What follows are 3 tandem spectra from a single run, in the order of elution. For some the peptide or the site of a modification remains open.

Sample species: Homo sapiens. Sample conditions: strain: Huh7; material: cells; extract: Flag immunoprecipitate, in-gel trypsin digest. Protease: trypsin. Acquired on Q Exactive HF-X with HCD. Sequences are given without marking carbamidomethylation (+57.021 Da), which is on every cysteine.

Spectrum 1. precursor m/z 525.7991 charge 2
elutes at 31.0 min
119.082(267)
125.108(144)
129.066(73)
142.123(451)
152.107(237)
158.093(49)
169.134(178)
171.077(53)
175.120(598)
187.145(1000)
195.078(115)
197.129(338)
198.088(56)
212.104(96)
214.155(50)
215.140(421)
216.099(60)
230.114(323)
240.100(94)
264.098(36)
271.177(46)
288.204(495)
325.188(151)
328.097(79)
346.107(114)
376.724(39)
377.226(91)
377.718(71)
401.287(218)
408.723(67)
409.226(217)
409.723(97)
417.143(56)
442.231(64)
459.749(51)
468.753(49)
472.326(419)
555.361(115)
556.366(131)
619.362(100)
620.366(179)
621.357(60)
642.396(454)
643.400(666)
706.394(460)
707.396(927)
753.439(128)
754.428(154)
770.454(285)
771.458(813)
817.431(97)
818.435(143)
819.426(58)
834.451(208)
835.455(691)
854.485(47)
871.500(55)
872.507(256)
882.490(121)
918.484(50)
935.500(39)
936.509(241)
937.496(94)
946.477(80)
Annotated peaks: none made
Likeliest peptide: no reliable match
Seems to contain ions of: LTQSM(ox)AIIR, charge 2, m/z 524.80; its peaks: 175.12 [y1], 215.14 [b2], 288.20 [y2], 401.29 [y3], 472.33 [y4], 619.36 [y5], 706.39 [y6], 834.45 [y7], 935.50 [y8]

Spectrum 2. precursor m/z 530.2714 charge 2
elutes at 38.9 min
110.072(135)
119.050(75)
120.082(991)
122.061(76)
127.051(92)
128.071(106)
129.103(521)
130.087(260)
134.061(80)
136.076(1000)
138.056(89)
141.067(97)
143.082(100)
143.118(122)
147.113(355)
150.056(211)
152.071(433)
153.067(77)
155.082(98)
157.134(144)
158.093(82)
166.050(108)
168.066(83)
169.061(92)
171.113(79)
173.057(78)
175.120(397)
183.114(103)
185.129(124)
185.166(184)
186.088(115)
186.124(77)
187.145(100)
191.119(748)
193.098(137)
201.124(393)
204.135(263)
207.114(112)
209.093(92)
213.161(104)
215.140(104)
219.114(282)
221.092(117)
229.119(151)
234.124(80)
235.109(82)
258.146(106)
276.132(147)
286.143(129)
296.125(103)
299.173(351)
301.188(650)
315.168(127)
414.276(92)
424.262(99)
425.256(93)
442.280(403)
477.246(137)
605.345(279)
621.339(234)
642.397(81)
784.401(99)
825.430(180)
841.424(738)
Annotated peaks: none made
Likeliest peptide: no confident match

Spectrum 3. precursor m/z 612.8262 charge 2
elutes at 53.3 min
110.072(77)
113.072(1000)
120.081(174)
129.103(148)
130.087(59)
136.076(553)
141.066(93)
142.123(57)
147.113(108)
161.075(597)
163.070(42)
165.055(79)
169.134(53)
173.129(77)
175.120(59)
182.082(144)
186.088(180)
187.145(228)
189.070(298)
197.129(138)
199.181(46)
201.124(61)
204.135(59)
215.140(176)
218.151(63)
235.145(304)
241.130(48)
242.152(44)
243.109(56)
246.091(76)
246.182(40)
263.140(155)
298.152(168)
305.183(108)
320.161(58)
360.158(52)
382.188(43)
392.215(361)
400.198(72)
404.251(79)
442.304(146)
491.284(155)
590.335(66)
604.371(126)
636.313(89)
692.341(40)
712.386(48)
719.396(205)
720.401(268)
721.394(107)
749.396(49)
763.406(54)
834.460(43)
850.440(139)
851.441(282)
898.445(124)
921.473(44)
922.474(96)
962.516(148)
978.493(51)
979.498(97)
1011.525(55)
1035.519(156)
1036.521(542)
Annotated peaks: 136.08 [imm Y], 235.15 [a2], 263.14 [b2], 962.52 [y9], 129.10 [y1-H2O], 147.11 [y1], 404.25 [y4], 590.34 [y5], 130.09 [y1-NH3], 204.14 [y2], 320.16 [b3], 834.46 [y7]
Likeliest peptide: VYGALMWSLGK
Assignment confidence: 0.85
Other possibilities: another sequence or form (prob. 0.15)
Matched intensity: 19% | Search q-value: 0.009
Probably mixed in: GMGGAMDLVSSAK, charge 2, m/z 612.29; its peaks: 189.07 [b2], 218.15 [y2], 246.09 [b3], 305.18 [y3], 392.22 [y4], 491.28 [y5], 604.37 [y6], 719.40 [y7], 850.44 [y8], 921.47 [y9], 978.49 [y10], 1035.52 [y11]